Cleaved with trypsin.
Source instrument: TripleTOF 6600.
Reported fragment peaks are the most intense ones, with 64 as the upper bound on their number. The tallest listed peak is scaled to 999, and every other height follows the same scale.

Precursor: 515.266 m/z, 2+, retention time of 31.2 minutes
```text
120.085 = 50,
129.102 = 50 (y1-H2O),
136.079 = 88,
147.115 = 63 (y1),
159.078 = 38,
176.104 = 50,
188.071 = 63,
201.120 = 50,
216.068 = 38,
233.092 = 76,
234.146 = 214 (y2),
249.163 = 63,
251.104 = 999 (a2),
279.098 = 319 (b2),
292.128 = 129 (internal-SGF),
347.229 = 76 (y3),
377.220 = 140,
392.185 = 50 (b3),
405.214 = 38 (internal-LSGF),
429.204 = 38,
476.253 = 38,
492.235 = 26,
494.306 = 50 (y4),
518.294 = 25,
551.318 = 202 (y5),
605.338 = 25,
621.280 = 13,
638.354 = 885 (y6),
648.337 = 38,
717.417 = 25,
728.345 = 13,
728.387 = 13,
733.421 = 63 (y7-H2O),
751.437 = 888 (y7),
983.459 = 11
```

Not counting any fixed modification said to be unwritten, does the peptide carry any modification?
No, nothing to report.

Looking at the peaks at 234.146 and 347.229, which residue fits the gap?
The gap amounts to 113.083; the matching residue is leucine or isoleucine (L/I) at residue mass 113.084.

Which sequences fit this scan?
DYLSGFISK
Certainty: 99%

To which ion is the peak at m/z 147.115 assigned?
mz=147.115; ion=y1; description=the last residue (K), charge 1+

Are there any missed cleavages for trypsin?
Missed sites: 0.